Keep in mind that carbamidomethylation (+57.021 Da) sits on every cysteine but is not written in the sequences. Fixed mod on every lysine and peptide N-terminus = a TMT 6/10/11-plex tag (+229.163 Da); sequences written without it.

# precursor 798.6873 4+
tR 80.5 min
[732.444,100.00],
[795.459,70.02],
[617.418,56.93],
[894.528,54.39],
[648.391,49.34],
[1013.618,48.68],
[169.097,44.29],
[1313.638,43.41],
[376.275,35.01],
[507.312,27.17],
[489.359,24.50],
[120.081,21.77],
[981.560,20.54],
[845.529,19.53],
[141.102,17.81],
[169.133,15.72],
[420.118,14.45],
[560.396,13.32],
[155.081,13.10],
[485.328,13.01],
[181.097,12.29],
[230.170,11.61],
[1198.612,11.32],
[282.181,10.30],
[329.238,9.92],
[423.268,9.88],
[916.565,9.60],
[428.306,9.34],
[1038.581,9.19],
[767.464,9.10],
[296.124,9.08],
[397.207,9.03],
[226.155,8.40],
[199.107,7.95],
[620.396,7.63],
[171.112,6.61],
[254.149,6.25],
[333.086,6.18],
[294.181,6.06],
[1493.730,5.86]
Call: VVGYFVSGCDPTIMGIGPVPAIN[+0.9840]GALK
Confidence: 99%
Next best: none close
PTMs: deamidation on N23
Calculated mass: 3190.7176 Da
Precursor error: +0.8 ppm
Protein: 3-ketoacyl-CoA thiolase, mitochondrial (Acaa2, Q8BWT1)
Order not shown by the fragments: P11-V19
Peak labels: 376.275 [y1]; 489.359 [y2]; 560.396 [y3]; 617.418 [y4]; 732.444 [y5]; 845.529 [y6]; 423.268 [y6++]; 916.565 [y7]; 1013.618 [y8]; 507.312 [y8++]; 329.238 [b1]; 428.306 [b2]; 485.328 [b3]; 648.391 [b4]; 795.459 [b5]; 894.528 [b6]; 981.560 [b7]; 1038.581 [b8]; 1198.612 [b9]; 1313.638 [b10]; 1493.730 [b12-H2O]; 620.396 [a4]; 767.464 [a5]; 141.102 [int PA-CO]; 155.081 [int GP]; 169.097 [int PA]; 171.112 [int GI]; 181.097 [int PT-H2O]; 199.107 [int PT]; 254.149 [int GPV]; 282.181 [int PAI]; 294.181 [int PVP]; 333.086 [int GCD]; 397.207 [int PAIN[+0.9840]]; 420.118 [int SGCD]; 120.081 [Imm-F]; 230.170 [whole tag]

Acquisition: Source organism: Mus musculus. Tissue-resolved proteome and N-glycoproteome atlas of adult male and female C57BL/6N mice across many tissues. Each tissue was analysed as a TMT 11-plex set of five males and five females plus a pooled reference. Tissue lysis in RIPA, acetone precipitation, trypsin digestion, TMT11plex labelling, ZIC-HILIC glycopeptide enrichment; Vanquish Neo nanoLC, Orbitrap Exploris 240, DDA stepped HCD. Experimental condition: strain: C57BL/6N; sex: male and female mixed in TMT set. The enzyme used for digestion was trypsin. MS/MS on Orbitrap Exploris 240, fragmentation by HCD.